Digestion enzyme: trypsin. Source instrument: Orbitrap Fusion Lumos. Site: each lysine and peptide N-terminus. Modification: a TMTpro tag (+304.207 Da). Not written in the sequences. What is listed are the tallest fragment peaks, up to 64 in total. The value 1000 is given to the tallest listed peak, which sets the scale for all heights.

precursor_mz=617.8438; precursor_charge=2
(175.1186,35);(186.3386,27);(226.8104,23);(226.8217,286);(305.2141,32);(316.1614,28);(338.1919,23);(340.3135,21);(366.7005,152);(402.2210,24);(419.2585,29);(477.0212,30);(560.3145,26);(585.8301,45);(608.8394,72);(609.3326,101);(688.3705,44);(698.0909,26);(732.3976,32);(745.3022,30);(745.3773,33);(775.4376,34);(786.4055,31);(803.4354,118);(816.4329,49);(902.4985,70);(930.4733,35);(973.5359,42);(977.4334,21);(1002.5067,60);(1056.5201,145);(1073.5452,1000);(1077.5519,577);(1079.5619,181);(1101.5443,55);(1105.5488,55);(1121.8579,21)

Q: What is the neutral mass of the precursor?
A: By the relation M = (m/z − 1.00728) × 2, M is 1233.673 Da.

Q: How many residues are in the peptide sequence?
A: The peptide has 9 residues.

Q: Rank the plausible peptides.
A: NQQGAVASR [confident, 99%]

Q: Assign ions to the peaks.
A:
* 803.44 = b5
* 609.33 = prec-NH3²⁺
* 608.84 = prec-H2O²⁺
* 902.50 = b6
* 816.43 = y8
* 688.37 = y7
* 973.54 = b7
* 175.12 = y1
* 775.44 = a5
* 305.21 = intact tag
* 732.40 = b4
* 786.41 = b5-NH3
* 419.26 = b1
* 316.16 = y3-NH3
* 560.31 = y6

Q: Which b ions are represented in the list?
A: b1, b4, b5, b6 and b7.